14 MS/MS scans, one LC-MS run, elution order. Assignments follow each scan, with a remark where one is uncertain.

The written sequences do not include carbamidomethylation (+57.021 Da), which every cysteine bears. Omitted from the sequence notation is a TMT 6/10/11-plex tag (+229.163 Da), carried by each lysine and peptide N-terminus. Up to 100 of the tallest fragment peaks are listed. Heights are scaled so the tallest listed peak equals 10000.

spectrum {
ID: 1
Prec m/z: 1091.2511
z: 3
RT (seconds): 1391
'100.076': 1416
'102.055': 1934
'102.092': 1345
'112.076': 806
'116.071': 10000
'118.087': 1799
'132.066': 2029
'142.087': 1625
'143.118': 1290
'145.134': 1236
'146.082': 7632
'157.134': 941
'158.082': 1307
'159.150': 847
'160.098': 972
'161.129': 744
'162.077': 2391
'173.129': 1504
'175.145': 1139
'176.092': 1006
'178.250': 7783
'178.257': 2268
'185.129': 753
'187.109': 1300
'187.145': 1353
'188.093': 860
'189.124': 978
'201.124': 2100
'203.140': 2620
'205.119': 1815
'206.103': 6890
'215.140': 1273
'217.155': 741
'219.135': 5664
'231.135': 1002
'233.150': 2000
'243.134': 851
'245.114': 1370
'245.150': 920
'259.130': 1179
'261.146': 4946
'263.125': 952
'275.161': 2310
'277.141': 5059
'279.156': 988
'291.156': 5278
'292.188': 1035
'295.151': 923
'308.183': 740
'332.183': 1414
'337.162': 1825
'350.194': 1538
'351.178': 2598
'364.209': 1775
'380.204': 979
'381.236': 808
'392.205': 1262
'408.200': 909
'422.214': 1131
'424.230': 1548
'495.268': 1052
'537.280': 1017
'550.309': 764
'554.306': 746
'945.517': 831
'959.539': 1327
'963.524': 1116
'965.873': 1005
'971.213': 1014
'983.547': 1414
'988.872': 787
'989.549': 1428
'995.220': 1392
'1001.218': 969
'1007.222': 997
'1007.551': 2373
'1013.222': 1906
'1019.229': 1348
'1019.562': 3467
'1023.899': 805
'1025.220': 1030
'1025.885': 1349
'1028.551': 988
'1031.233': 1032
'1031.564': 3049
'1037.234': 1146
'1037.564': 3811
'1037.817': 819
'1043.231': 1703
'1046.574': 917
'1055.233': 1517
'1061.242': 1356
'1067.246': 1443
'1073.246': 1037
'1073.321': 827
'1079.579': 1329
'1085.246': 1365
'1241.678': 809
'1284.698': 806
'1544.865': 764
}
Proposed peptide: no reliable match

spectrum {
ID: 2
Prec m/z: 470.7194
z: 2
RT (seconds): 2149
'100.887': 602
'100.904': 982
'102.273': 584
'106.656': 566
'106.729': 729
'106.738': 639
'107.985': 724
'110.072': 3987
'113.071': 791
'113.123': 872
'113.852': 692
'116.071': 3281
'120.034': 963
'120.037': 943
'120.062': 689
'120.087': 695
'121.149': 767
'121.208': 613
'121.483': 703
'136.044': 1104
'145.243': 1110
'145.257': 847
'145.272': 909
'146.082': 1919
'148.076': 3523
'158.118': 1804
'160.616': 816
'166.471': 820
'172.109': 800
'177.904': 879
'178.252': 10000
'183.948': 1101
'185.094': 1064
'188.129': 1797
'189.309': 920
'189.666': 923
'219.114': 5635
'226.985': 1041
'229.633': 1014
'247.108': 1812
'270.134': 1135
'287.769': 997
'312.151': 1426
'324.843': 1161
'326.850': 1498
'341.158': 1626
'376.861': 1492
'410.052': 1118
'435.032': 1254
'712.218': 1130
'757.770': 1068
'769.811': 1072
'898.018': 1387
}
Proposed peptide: unassigned

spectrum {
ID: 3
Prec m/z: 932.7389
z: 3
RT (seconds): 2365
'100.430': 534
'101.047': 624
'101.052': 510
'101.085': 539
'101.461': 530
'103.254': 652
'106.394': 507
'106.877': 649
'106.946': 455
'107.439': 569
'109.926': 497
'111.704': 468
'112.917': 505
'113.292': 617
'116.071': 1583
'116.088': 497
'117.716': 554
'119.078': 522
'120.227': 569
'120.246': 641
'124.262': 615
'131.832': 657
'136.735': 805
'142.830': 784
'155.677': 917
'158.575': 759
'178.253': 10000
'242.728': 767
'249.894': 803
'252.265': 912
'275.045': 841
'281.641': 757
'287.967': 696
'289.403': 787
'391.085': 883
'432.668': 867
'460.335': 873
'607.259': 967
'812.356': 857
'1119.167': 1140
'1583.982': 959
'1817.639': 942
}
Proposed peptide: no reliable match

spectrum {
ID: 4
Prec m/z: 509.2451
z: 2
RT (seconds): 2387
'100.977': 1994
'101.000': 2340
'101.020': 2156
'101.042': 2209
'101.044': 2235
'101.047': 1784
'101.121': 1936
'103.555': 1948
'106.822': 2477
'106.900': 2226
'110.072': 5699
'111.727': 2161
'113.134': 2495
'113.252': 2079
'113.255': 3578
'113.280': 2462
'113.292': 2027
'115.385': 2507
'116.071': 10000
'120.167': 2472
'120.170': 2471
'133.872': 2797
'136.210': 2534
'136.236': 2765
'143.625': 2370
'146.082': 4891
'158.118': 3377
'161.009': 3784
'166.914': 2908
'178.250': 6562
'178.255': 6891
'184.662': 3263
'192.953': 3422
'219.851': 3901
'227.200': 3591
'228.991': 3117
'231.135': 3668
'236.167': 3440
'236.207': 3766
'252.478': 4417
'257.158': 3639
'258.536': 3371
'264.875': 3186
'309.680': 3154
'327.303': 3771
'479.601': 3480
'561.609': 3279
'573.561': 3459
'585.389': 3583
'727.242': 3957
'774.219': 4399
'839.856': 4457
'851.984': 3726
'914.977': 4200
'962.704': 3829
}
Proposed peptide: unassigned

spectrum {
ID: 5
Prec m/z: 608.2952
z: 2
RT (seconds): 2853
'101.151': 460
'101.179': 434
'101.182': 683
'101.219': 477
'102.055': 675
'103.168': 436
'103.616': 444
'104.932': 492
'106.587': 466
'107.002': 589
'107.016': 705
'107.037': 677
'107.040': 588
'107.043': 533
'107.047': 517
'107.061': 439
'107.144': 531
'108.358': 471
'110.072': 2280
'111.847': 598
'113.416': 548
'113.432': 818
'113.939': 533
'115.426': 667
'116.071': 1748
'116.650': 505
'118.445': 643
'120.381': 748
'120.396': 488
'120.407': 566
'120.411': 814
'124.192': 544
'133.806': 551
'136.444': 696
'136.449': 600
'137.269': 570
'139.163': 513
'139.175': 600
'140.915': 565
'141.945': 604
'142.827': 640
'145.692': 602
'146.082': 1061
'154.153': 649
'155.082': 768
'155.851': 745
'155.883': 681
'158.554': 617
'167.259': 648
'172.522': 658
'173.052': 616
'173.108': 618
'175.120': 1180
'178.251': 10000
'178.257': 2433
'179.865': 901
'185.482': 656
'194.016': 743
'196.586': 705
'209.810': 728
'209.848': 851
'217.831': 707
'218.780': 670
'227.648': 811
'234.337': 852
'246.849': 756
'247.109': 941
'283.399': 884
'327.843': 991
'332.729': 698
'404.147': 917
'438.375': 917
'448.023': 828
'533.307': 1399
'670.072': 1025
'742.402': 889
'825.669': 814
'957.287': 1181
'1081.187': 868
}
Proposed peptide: unidentified

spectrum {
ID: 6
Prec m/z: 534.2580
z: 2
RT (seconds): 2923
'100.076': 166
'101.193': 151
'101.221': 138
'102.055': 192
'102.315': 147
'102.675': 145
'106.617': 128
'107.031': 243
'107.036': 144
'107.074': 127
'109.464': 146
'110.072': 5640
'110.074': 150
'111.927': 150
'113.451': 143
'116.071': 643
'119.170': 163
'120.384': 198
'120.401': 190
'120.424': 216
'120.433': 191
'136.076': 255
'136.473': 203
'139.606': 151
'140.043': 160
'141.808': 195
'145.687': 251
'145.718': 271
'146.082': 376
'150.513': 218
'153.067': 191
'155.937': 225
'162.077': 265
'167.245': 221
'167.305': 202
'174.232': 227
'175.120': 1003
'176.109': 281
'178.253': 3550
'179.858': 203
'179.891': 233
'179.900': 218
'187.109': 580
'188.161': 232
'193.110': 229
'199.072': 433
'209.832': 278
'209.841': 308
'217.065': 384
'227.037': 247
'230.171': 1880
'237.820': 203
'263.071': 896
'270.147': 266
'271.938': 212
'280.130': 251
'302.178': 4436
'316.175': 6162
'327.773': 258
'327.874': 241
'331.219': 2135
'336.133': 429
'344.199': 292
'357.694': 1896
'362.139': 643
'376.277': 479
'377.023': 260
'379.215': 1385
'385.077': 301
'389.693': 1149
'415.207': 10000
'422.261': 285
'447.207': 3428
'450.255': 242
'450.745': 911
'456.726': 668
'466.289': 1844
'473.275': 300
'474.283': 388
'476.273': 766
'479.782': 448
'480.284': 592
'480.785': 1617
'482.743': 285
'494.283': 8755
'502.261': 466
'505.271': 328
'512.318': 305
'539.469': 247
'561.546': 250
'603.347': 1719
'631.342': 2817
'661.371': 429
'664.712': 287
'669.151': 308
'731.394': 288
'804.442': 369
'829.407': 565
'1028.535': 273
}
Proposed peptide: unassigned

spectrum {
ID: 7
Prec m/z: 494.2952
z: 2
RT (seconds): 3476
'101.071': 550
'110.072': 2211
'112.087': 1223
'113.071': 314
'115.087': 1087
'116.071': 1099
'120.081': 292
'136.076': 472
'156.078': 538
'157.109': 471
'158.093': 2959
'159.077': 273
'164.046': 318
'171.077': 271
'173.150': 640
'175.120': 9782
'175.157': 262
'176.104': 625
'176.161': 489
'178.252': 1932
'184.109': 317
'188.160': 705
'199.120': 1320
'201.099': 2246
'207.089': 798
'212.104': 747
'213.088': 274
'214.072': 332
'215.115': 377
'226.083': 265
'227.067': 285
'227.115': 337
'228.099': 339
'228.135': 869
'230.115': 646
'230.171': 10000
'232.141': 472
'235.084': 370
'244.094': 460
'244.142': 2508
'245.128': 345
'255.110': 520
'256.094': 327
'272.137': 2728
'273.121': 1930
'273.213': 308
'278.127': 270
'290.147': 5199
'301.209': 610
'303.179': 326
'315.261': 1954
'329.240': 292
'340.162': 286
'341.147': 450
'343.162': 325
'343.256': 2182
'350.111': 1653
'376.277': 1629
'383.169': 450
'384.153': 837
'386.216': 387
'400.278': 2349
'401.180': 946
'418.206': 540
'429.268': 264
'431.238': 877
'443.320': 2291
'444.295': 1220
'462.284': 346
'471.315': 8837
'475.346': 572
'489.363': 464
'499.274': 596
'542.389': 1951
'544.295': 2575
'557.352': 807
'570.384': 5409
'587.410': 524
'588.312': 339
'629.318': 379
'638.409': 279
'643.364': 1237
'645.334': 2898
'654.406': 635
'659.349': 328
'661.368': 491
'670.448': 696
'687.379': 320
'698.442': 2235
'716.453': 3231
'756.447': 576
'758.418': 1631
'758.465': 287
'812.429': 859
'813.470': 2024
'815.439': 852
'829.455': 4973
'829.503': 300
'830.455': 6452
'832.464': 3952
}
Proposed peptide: AVNEIGR
Estimated probability: 0.30
Fragment ions: tag ion = 230.171 | y1 = 175.120 | y1-NH3 = 158.093 | b2 = 400.278 | b6 = 813.470 | b4 = 643.364 | imm R-NH3 = 112.087 | b1 = 301.209 | b5 = 756.447 | y2 = 232.141 | y1-H2O = 157.109 | y2-NH3 = 215.115 | y5 = 588.312 | y6 = 687.379 | a1 = 273.213

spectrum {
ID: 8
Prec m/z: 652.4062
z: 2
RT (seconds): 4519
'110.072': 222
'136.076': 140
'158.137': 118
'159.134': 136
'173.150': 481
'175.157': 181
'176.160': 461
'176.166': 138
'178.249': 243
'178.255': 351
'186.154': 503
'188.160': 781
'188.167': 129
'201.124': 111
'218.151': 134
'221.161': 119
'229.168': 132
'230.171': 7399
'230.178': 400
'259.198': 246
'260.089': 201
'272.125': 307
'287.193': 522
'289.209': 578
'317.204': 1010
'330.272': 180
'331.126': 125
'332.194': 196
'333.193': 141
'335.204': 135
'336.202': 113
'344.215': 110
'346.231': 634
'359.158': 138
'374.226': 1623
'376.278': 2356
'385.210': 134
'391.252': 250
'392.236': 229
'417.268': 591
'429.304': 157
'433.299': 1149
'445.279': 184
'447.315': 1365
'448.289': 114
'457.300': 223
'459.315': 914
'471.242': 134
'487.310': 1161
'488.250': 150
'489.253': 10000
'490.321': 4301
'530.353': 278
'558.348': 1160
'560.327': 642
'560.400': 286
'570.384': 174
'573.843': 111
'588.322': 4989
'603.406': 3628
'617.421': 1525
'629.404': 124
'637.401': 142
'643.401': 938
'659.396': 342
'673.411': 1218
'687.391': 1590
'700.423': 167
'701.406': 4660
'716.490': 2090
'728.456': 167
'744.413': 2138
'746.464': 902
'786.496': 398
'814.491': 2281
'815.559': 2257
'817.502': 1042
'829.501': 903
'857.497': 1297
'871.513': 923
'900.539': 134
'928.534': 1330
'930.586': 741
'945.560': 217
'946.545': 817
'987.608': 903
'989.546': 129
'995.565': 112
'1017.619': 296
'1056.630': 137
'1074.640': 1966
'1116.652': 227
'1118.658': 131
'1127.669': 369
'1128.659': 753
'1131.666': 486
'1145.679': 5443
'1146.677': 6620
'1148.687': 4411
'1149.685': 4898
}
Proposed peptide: SGDVIIGGK
Estimated probability: 0.99
Monoisotopic mass: 1302.7913 Da
Fragment ions: b3 = 489.253 | tag ion = 230.171 | b4 = 588.322 | b5 = 701.406 | y3 = 490.321 | y4 = 603.406 | y1 = 376.278 | b6 = 814.491 | y6 = 815.559 | y5 = 716.490 | b2 = 374.226 | b8 = 928.534 | a5 = 673.411 | y2 = 433.299 | b1 = 317.204 | p-H2O++ = 643.401 | b7 = 871.513 | y8 = 987.608 | y7 = 930.586 | a4 = 560.327 | a2 = 346.231 | a1 = 289.209 | a6 = 786.496 | internal-GDV = 272.125 | b3-H2O = 471.242 | internal-GDVI = 385.210 | a8 = 900.539

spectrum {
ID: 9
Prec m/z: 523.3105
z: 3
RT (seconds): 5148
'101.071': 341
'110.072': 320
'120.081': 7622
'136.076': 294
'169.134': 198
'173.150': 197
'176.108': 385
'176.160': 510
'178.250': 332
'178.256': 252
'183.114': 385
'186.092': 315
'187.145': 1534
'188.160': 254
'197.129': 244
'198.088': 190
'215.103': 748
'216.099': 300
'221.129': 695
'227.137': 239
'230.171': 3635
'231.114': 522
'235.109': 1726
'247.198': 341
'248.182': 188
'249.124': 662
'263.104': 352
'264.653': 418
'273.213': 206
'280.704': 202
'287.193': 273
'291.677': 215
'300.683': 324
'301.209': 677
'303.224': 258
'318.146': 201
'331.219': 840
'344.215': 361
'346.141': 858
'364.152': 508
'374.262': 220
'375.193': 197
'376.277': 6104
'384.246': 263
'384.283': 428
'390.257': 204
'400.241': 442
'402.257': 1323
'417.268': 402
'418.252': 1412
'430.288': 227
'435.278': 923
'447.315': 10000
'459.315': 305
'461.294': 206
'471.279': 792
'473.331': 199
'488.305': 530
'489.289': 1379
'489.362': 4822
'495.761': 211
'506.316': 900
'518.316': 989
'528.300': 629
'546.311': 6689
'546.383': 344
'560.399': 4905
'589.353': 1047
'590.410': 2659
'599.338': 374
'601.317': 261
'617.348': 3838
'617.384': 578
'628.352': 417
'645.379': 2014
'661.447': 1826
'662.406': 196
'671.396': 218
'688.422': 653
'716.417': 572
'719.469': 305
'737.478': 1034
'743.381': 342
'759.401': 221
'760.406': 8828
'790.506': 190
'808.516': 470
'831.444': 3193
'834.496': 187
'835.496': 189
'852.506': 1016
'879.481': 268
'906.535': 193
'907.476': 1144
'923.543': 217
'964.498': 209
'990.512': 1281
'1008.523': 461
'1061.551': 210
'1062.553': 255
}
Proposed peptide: no confident match

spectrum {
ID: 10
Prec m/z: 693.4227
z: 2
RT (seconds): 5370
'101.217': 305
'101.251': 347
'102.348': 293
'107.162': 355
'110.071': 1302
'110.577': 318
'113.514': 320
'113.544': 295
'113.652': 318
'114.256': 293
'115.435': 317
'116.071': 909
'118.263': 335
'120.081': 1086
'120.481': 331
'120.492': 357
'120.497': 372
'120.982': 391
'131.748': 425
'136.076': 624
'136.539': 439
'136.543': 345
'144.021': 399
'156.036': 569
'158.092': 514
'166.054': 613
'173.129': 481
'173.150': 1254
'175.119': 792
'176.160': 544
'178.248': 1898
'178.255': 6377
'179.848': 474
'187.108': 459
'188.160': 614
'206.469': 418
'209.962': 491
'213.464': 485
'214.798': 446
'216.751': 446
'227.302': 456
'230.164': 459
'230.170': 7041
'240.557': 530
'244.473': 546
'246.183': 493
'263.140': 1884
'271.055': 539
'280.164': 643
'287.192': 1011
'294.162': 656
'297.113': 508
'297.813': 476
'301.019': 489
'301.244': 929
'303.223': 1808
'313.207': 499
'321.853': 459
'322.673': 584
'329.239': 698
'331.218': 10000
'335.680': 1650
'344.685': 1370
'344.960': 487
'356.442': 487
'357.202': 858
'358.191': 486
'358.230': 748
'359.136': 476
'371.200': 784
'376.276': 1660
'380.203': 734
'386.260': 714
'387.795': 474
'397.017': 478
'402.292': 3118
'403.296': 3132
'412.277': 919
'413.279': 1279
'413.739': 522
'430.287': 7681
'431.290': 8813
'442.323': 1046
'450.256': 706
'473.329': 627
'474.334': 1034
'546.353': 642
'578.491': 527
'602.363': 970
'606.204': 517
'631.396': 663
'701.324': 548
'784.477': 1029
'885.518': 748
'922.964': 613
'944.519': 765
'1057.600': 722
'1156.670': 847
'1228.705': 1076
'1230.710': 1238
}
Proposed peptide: VLINDTVLNR
Estimated probability: 0.55
Fragment ions: tag ion = 230.170 | b2 = 442.323 | b5 = 784.477 | y5 = 602.363 | a1 = 301.244 | y1 = 175.119 | y8 = 944.519 | b6 = 885.518 | y9 = 1057.600 | b1 = 329.239 | y1-NH3 = 158.092

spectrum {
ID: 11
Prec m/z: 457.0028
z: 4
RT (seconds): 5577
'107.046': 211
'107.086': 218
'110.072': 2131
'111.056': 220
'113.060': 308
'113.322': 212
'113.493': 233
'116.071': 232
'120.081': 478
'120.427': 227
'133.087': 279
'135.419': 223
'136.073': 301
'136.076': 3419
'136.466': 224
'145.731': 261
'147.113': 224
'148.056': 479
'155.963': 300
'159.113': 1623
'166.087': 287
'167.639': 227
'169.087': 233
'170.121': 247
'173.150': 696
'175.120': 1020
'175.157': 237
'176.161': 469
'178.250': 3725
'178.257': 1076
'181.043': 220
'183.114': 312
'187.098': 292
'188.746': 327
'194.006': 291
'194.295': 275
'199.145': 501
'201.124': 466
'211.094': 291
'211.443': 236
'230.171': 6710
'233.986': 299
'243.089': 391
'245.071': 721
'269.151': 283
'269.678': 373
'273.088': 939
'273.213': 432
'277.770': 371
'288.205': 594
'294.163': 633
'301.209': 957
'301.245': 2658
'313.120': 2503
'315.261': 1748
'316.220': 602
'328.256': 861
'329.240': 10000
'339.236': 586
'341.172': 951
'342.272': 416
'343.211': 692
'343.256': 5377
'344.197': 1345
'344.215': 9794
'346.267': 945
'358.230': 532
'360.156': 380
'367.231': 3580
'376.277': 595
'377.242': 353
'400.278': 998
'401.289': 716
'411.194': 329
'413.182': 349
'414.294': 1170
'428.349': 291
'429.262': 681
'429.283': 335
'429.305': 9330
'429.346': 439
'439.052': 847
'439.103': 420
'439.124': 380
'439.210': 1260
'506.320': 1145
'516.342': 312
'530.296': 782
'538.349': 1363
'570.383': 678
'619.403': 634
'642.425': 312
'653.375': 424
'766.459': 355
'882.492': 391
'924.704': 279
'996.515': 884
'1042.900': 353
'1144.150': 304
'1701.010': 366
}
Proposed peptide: HYLSVDDLDHLIR
Estimated probability: 0.95
Monoisotopic mass: 1823.9733 Da
Fragment ions: tag ion = 230.171 | b1 = 367.231 | imm Y = 136.076 | imm H = 110.072 | y4 = 538.349 | y1 = 175.120 | y8 = 996.515 | b2 = 530.296 | y3 = 401.289 | y2 = 288.205 | a1 = 339.236 | y5 = 653.375 | y4++ = 269.678 | y6 = 766.459

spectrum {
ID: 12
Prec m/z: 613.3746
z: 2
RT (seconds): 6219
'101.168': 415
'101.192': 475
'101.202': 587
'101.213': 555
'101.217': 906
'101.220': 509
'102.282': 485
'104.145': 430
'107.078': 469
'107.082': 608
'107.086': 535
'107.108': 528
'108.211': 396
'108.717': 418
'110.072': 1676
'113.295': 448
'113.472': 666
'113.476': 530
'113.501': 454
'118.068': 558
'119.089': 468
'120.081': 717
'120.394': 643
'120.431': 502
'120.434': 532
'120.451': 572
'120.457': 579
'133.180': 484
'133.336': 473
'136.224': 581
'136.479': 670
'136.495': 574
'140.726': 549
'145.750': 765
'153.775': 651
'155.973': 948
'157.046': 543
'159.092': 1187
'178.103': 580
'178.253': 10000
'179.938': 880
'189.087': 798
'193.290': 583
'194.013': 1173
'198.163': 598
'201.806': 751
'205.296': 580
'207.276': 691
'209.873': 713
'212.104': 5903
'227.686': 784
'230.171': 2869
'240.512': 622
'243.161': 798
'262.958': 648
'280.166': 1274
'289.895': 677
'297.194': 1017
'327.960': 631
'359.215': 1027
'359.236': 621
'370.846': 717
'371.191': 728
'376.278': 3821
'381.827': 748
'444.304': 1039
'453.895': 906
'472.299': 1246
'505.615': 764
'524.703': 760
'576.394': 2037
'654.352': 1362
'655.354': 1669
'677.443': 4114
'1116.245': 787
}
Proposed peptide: unknown

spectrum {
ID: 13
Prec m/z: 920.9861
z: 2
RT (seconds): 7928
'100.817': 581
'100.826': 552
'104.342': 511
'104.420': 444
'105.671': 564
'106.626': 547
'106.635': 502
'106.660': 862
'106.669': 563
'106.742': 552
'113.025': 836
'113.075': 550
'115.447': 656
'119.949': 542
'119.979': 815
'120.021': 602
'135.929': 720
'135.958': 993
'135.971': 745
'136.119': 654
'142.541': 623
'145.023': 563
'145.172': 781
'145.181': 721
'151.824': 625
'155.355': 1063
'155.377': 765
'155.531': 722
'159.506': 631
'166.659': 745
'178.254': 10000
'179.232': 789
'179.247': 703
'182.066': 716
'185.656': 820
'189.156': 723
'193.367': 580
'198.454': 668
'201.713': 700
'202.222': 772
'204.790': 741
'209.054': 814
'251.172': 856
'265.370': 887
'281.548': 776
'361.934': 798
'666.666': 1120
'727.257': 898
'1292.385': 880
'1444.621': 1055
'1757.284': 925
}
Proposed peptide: none found

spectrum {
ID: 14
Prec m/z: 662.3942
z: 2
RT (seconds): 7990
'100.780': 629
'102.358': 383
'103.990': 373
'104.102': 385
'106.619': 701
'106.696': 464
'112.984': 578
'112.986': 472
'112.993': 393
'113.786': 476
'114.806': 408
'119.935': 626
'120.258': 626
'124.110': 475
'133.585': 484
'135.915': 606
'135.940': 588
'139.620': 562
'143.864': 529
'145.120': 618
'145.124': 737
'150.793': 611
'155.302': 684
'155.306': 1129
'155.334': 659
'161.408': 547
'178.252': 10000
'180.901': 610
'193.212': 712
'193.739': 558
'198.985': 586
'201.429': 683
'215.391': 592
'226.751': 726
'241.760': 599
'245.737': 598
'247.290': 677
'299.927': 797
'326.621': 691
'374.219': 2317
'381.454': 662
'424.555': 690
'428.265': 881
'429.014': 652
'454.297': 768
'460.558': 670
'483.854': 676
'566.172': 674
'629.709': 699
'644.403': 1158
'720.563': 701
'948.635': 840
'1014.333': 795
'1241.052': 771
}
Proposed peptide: unknown

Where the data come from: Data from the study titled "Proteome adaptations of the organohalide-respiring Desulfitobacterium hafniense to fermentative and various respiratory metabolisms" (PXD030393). Taxon: Desulfitobacterium hafniense DCB-2. Experimental condition: strain: DCB-2; material: cells; extract: OFF-Gel peptide fraction; fraction: 04. Proteins were proteolysed with trypsin. Fragment spectra were generated by HCD and measured on Orbitrap Fusion Lumos.